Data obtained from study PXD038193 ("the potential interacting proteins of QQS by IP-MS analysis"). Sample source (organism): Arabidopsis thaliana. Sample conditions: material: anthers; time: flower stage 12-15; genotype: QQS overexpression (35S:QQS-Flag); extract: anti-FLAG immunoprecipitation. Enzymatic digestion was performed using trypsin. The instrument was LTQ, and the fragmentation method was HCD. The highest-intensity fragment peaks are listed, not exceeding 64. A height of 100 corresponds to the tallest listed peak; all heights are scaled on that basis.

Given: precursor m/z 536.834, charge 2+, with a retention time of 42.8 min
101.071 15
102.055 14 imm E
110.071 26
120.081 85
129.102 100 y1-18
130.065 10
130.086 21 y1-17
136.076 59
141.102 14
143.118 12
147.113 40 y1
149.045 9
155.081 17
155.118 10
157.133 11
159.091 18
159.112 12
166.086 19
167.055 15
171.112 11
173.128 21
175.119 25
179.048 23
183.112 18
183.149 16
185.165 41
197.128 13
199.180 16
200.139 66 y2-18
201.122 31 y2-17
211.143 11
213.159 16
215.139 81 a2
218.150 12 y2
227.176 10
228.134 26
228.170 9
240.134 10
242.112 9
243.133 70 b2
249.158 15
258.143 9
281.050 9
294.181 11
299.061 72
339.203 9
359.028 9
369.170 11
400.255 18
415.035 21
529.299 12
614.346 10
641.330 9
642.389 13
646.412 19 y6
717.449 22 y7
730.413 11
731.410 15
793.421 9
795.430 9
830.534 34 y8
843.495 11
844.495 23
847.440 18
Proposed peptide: LELATTLLAK (secure)
Formula: C49H89N11O15 | Calculated mass: 1071.6540 Da | Bonds covered: 5 of 9 | Stretches of unproven order: L1-E2, T5-L8